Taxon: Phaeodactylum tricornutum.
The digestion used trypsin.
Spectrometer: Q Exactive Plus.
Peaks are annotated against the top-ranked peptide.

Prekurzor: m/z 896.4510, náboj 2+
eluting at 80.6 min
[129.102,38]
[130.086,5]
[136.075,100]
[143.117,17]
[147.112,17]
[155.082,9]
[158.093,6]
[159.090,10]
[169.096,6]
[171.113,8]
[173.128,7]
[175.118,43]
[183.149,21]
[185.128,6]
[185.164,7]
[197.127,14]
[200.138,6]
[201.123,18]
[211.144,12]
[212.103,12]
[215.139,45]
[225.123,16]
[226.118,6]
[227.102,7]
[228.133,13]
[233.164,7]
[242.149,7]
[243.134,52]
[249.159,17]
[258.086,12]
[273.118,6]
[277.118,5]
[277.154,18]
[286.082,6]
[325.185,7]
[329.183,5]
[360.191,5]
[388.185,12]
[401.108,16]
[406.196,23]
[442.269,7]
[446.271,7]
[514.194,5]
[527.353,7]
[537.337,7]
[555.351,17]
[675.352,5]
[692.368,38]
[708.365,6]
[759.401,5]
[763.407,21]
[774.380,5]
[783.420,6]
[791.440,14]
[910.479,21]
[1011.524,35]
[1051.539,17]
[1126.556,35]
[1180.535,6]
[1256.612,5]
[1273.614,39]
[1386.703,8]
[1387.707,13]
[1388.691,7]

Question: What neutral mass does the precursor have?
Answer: 1790.887 Da. Working: subtract the proton mass 1.00728 from the m/z, then multiply by 2.

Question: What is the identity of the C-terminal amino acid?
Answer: Arginine, R.

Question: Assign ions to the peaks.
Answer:
* 175.118 = y1
* 692.368 = y6
* 763.407 = y7
* 910.479 = y8
* 1011.524 = y9
* 1126.556 = y10
* 1273.614 = y11
* 1386.703 = y12
* 243.134 = b2
* 406.196 = b3
* 158.093 = y1-NH3
* 225.123 = b2-H2O
* 388.185 = b3-H2O
* 215.139 = a2
* 143.117 = internal IG-CO
* 169.096 = internal AP
* 171.113 = internal IG
* 183.149 = internal PI-CO
* 211.144 = internal PI
* 249.159 = internal LY-CO
* 277.154 = internal LY
* 136.075 = imm Y
* 1387.707 = y12 isotope

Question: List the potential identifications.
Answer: ELYLFDTFAPIGSYR, 99%

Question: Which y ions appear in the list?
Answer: y1, y6, y7, y8, y9, y10, y11 and y12.

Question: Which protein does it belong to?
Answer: Macrocin O-methyltransferase (PTTT1_LOCUS32913, A0A8J9SAW5), residues 196 to 210.